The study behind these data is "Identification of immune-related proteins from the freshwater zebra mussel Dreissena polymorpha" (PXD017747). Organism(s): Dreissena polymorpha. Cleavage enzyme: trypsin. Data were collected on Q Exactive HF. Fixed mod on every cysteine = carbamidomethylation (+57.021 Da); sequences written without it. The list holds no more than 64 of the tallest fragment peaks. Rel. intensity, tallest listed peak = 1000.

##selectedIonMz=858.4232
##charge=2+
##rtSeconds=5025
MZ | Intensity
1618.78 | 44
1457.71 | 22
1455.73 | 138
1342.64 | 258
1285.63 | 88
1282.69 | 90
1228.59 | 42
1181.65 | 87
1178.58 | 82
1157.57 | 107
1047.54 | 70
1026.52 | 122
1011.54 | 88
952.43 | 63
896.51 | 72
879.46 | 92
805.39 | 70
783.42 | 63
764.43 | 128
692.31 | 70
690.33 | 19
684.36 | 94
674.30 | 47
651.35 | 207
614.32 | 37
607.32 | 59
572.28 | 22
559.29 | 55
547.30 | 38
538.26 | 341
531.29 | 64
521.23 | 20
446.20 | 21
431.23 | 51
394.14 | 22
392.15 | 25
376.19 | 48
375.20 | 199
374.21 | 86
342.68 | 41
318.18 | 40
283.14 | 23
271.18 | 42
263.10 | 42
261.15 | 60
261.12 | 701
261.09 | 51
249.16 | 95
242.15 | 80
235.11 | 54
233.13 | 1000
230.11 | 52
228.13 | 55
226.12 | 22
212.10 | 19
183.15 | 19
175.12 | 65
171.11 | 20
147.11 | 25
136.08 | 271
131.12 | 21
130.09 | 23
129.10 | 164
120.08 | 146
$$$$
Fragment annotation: {"147.11": "y1", "261.15": "y2", "318.18": "y3", "375.20": "y4", "538.26": "y5", "651.35": "y6", "764.43": "y7", "879.46": "y8", "1026.52": "y9", "1157.57": "y10", "1228.59": "y11", "1285.63": "y12", "1342.64": "y13", "1455.73": "y14", "1618.78": "y15", "261.12": "b2", "374.21": "b3", "431.23": "b4", "559.29": "b6", "690.33": "b7", "952.43": "b9", "1178.58": "b11", "129.10": "y1-H2O", "130.09": "y1-NH3", "521.23": "y5-NH3", "233.13": "a2", "531.29": "a6", "171.11": "internal LG", "228.13": "internal LGG", "235.11": "internal FD-CO", "263.10": "internal FD", "392.15": "internal YGGN", "394.14": "internal MFD", "120.08": "immonium F", "136.08": "immonium Y"}
Sequence: PYLGGAMFDIIYGGNK (confidence 0.99)
Modified residues: none
Monoisotopic mass: 1714.8389 Da
Precursor mass error: -4.1 ppm
Share of listed intensity explained: 76%
Backbone bonds with an ion: 15 of 15
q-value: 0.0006
Source protein: Uncharacterized protein (DPMN_031324, A0A9D4RH80)
Protein's organism: Dreissena polymorpha
Order not shown by the fragments: none